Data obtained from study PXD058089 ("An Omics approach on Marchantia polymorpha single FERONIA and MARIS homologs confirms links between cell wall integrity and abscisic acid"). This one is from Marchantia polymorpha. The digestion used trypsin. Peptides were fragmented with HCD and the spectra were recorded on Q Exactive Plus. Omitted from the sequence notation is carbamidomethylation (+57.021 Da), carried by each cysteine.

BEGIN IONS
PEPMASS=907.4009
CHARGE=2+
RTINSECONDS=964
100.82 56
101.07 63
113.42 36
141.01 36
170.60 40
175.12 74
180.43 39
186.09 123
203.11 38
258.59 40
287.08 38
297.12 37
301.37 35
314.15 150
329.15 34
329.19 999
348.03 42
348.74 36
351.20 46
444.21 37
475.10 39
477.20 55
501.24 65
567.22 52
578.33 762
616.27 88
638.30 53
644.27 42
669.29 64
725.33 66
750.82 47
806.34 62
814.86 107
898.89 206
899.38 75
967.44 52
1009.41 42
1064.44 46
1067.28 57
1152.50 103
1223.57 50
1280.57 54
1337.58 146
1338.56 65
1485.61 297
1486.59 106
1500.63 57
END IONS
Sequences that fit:
1. GQQYGGAANNQSHGDPGR | 99%
Mods: none | Formula: C72H108N28O28 | Calculated mass: 1812.7888 Da | Error: -0.8 ppm | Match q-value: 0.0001 | Protein match: COP1-interacting protein 7 (AXG93_3544s1010, A0A176VPS5) | Species: Marchantia polymorpha | Order taken from the database: G1-Q2, A8-N9, N10-Q11, P16-G17
Matched peaks:
y1	175.12
y3	329.19
y4	444.21
y5	501.24
y6	638.30
y7	725.33
y9	967.44
y11	1152.50
y12	1223.57
y13	1280.57
y14	1337.58
y14^2	669.29
y15^2	750.82
y16^2	814.86
b2	186.09
b3	314.15
b4	477.20
b15	1485.61
y10-NH3	1064.44
y16-NH3^2	806.34
b3-NH3	297.12
b7-H2O	644.27
precursor-NH3^2	898.89
imm(Q)	101.07